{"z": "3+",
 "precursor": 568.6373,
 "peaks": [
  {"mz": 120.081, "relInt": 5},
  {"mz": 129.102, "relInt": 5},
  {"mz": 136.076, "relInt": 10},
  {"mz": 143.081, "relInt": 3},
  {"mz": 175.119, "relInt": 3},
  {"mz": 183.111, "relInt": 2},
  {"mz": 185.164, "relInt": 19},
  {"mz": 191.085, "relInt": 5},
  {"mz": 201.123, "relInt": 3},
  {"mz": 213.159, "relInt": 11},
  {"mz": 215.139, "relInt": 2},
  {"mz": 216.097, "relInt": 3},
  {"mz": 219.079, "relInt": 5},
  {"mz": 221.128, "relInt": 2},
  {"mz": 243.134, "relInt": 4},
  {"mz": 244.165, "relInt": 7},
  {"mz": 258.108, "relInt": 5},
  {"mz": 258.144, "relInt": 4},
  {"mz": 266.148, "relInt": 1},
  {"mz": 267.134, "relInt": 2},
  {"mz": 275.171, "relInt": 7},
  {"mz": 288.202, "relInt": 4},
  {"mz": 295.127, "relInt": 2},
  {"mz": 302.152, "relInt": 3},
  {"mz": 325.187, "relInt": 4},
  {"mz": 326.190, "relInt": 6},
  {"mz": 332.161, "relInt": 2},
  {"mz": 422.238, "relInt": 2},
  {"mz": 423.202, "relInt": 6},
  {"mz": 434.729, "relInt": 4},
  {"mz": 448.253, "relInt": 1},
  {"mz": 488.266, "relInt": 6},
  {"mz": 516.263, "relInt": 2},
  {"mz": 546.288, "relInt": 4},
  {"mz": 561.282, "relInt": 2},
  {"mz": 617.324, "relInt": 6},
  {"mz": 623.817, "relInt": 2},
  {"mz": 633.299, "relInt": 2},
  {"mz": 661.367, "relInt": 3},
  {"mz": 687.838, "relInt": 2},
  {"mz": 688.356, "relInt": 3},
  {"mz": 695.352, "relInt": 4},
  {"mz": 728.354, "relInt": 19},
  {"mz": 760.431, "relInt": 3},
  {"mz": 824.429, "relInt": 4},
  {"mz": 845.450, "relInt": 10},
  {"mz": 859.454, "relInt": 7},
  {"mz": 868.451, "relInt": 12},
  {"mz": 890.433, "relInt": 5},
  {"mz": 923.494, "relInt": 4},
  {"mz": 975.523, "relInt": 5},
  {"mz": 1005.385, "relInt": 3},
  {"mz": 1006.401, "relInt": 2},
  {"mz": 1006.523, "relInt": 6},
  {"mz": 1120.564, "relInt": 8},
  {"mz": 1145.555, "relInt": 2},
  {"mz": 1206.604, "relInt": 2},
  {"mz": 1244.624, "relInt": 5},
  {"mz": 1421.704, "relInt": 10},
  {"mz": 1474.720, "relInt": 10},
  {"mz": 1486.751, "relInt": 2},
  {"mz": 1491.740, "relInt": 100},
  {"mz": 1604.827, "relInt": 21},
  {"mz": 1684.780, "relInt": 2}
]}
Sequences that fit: {"VLAGDKNFIT(fo)AEELR": 0.90}
Elemental formula: C75H122N20O25
Monoisotopic mass: 1702.8890 Da
Error: +0.6 ppm
Bond coverage: 9 of 14
Protein: Alpha-actinin-4 (Actn4, P57780)
Protein positions: 855-869
Organism: Mus musculus
Measured neutral mass: 1702.890 Da
Order taken from the database: A3-K6, I9-T10
Assigned peaks: 1491.740: y(13) | 1604.827: y(14) | 728.354: y(6)-H2O | 185.164: a(2) | 213.159: b(2) | 845.450: b(8) | 1474.720: y(13)-NH3 | 1120.564: y(9) | 859.454: y(7) | 1006.523: y(8) | 617.324: y(5) | 120.081: imm. F | 288.202: y(2) | 243.134: internal-IT(fo) | 546.288: y(4) | 175.119: y(1) | 215.139: internal-IT(fo)-CO

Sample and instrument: The sample was obtained from Mus musculus. For digestion, trypsin was used. Acquired on Orbitrap Fusion Lumos. Peaks come from MaxQuant's processed lists, in which most multiply charged fragments are given as 1+.